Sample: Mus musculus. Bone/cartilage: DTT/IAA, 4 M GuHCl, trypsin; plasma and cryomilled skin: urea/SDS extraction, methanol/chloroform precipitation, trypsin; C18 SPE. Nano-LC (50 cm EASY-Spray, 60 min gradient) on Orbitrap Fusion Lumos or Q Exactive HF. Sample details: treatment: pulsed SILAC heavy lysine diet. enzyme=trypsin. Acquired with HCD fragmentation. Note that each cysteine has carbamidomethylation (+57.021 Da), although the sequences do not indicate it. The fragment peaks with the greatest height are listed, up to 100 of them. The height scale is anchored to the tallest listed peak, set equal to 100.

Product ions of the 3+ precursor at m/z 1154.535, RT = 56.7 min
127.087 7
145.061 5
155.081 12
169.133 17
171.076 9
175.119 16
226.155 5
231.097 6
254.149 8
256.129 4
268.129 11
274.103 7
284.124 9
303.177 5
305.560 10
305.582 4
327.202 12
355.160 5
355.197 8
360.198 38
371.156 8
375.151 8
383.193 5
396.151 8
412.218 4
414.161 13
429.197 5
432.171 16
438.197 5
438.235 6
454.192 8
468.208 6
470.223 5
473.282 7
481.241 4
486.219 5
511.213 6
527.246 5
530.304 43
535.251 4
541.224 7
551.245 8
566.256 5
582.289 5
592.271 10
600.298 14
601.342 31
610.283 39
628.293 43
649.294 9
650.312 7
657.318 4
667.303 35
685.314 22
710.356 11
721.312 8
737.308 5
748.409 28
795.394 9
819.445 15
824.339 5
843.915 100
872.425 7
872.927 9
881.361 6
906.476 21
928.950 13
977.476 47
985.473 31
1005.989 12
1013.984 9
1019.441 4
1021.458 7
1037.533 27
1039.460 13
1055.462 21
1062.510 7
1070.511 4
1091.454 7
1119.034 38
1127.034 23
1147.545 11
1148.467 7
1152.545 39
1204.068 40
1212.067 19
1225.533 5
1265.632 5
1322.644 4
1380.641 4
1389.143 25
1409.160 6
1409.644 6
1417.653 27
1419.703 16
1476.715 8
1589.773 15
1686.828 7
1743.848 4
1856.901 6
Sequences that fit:
  SGETGPVGP[Oxidation]PGSP[Oxidation]GP[Oxidation]P[Oxidation]GP[Oxidation]P[Oxidation]GPP[Oxidation]GPGIDMSAFAGLGQR	75%
Observed mass: 3460.583 Da
Annotation:
m/z 127.087: GP-CO internal
m/z 145.061: b2
m/z 155.081: GP internal
m/z 171.076: GP[Oxidation] internal
m/z 175.119: y1
m/z 231.097: ET internal
m/z 254.149: GPV internal
m/z 256.129: TGP internal
m/z 268.129: GP[Oxidation]P internal
m/z 274.103: b3
m/z 284.124: P[Oxidation]GP[Oxidation] internal
m/z 303.177: y2
m/z 355.160: P[Oxidation]PGS internal
m/z 355.197: TGPV internal
m/z 360.198: y3
m/z 371.156: SP[Oxidation]GP[Oxidation] internal
m/z 375.151: b4
m/z 383.193: PGID internal
m/z 414.161: b5-H2O
m/z 432.171: b5
m/z 438.197: P[Oxidation]GPP[Oxidation]G internal
m/z 438.235: P[Oxidation]GPGI internal
m/z 454.192: P[Oxidation]GP[Oxidation]P[Oxidation]G internal
m/z 468.208: P[Oxidation]PGSP[Oxidation] internal
m/z 473.282: y4
m/z 511.213: b6-H2O
m/z 530.304: y5
m/z 535.251: P[Oxidation]GPP[Oxidation]GP internal
m/z 551.245: P[Oxidation]GP[Oxidation]P[Oxidation]GP internal
m/z 600.298: a7
m/z 601.342: y6
m/z 610.283: b7-H2O
m/z 628.293: b7
m/z 657.318: a8
m/z 667.303: b8-H2O
m/z 685.314: b8
m/z 710.356: y14^2+
m/z 748.409: y7
m/z 795.394: y16^2+
m/z 819.445: y8
m/z 843.915: y17^2+
m/z 872.425: y18^2+
m/z 872.927: y18^2+ isotope
m/z 906.476: y9
m/z 928.950: y19^2+
m/z 985.473: y20^2+
m/z 1013.984: y21^2+
m/z 1021.458: b12-H2O
m/z 1039.460: b12
m/z 1070.511: y22^2+
m/z 1127.034: y23^2+
m/z 1212.067: y25^2+
m/z 1265.632: y12
m/z 1322.644: y13
m/z 1380.641: y29-NH3^2+
m/z 1389.143: y29^2+
m/z 1417.653: y30^2+
m/z 1419.703: y14
m/z 1476.715: y15
m/z 1589.773: y16
m/z 1686.828: y17
m/z 1743.848: y18
m/z 1856.901: y19